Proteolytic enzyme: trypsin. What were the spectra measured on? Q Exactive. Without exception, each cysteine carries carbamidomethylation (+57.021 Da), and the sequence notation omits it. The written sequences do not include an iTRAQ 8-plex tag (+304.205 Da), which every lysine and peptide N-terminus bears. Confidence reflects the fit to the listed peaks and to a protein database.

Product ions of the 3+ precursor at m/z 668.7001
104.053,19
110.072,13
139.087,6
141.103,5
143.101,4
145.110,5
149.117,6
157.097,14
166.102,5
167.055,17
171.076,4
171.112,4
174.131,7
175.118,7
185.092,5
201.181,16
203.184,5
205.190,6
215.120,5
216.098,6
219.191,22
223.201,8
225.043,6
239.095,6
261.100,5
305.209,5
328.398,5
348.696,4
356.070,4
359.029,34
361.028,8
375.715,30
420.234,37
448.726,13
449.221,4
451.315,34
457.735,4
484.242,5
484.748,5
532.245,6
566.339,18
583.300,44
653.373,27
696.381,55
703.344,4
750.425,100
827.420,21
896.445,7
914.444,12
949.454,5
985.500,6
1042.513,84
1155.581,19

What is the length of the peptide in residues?
13 residues.

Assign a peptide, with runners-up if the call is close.
DYIMSAGLVPSDK
P(correct): 0.99

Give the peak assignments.
immonium M at 104.053; int(PS-CO) at 157.097; int(GL) at 171.112; int(PS) at 185.092; int(SAG) at 216.098; whole tag at 305.209; y4(2+) at 375.715; b1 at 420.234; y1 at 451.315; y2 at 566.339; b2 at 583.300; y3 at 653.373; b3 at 696.381; y4 at 750.425; b4 at 827.420; b5-H2O at 896.445; b5 at 914.444; b6 at 985.500; b7 at 1042.513; b8 at 1155.581

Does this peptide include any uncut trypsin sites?
It has none.